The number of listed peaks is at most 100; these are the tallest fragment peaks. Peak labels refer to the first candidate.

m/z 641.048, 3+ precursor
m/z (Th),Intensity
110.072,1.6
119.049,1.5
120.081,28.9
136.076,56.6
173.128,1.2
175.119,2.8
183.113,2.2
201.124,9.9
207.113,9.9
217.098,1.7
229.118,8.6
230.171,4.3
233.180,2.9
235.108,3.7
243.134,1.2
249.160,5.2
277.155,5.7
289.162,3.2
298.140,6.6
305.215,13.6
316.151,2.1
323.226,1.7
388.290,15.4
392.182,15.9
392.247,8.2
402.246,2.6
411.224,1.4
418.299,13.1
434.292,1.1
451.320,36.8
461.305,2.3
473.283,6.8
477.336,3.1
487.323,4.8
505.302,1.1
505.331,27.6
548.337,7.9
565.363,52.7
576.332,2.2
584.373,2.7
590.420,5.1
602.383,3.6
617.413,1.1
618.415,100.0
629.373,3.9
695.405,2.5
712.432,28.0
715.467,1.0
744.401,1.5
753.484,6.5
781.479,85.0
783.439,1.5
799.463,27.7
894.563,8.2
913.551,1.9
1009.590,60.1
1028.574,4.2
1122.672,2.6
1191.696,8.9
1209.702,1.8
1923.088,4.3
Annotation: 451.320 y1, 565.363 y2, 712.432 y3, 799.463 y4, 392.247 b1, 505.331 b2, 618.415 b3, 781.479 b4, 894.563 b5, 1009.590 b6, 1122.672 b7, 1209.702 b8, 434.292 y1-NH3, 548.337 y2-NH3, 695.405 y3-NH3, 487.323 b2-H2O, 1191.696 b8-H2O, 477.336 a2, 590.420 a3, 753.484 a4, 173.128 int. LS-CO, 183.113 int. LS-H2O, 201.124 int. LS, 207.113 int. SF-CO, 217.098 int. SF-H2O, 229.118 int. LD, 235.108 int. SF, 249.160 int. LY-CO, 277.155 int. LY, 298.140 int. DLS-H2O, 316.151 int. DLS, 392.182 int. YLD, 120.081 F immonium, 136.076 Y immonium, 305.215 intact tag
Leading candidate: (+304.21)-SLLYLDLSFNK(+304.21)
Assignment confidence: near certain
Mods: a TMTpro tag on the N-terminus and a TMTpro tag on K11
Molecular formula: C78[13C]14H147N15[15N]4O24
Monoisotopic mass: 1920.1217 Da
Share of listed intensity explained: 88%
Measured neutral mass: 1920.122 Da
Residues whose order the peaks leave open: none

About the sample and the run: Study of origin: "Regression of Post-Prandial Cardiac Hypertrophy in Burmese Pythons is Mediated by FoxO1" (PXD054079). Organism: Python bivittatus. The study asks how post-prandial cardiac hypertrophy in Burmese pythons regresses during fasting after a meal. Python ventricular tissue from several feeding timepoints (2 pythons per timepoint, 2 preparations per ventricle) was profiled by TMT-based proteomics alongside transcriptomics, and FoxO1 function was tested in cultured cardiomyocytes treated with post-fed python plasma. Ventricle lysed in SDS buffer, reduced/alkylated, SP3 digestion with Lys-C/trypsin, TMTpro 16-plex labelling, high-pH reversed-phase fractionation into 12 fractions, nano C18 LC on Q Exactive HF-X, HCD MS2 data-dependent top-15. Conditions of this sample: material: heart ventricle tissue; mixed: pooled feeding timepoints (TMT multiplex). Proteins were digested with trypsin. The spectra were recorded on Q Exactive HF-X. The software merged each recognised isotope cluster into one peak at charge 1.